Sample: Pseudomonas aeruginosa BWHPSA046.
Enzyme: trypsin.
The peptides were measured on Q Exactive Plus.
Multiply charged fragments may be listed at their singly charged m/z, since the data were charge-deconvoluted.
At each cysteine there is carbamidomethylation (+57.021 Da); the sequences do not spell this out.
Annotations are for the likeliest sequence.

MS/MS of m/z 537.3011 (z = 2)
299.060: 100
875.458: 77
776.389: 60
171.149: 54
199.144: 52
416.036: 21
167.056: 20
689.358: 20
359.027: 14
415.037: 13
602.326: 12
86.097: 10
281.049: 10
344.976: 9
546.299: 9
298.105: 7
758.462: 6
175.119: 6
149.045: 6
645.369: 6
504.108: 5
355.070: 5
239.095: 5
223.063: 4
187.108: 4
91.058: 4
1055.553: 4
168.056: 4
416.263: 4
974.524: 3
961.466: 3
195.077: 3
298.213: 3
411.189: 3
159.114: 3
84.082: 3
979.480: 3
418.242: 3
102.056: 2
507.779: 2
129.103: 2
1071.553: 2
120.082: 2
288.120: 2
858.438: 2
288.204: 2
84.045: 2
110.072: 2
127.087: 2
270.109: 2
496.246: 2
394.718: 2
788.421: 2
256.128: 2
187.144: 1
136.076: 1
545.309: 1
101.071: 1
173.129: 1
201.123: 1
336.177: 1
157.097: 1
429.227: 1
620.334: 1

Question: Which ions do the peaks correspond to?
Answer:
- y1, 175.119
- y2, 288.204
- y3, 416.263
- y4, 545.309
- y5, 602.326
- y6, 689.358
- y7, 776.389
- y8, 875.458
- y9, 974.524
- b2, 199.144
- b3, 298.213
- y6-H2O++, 336.177
- y8-NH3, 858.438
- y8-H2O++, 429.227
- a2, 171.149
- int. VS-CO, 159.114
- int. VS, 187.108
- imm(E-H2O), 84.045
- imm(L/I), 86.097
- imm(Q), 101.071
- imm(E), 102.056

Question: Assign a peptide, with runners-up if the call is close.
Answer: VVVSSGEQLR
P(correct): 99%
Lower-ranked matches: n/a

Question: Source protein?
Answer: Dimodular nonribosomal peptide synthase (dhbF_1, A0A2R4KQL0), residues 1733 to 1742 (shared; other genes: 10).

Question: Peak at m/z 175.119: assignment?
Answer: The peak at m/z 175.119 is the ion y1, which here means the last residue (R), charge 1+.

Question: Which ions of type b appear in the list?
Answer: b2 and b3.